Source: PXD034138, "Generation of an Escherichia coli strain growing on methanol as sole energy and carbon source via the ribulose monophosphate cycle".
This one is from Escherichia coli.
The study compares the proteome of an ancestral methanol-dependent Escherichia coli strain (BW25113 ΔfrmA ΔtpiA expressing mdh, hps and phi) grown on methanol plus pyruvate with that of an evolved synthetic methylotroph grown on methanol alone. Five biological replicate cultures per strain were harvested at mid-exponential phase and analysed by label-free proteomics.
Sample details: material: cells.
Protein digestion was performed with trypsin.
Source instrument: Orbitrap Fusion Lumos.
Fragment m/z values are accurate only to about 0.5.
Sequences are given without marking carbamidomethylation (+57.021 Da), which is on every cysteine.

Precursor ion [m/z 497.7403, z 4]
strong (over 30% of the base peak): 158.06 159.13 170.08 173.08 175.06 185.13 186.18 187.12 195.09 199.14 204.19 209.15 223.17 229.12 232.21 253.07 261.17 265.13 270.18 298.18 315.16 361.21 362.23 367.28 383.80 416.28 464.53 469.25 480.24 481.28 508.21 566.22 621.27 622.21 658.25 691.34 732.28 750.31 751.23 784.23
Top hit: YEWKATDESKELFEGR
Confidence: confident, 99%
Also possible: nothing close
Calculated mass: 1986.9323 Da
Mass error: -0.1 ppm
Explained intensity: 34%
Backbone bonds with an ion: 7 of 15
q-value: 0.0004
Source protein: Catalase-peroxidase 1 (katG1, Q7A978)
Observed mass: 1986.932 Da
Order not shown by the fragments: Y1-K4, A5-K10
Fragment ions:
159.13 → imm W
175.06 → y1
232.21 → y2
265.13 → a2
361.21 → y3
508.21 → y4
621.27 → y5
691.34 → y12^2+
750.31 → y6
751.23 → y6 13C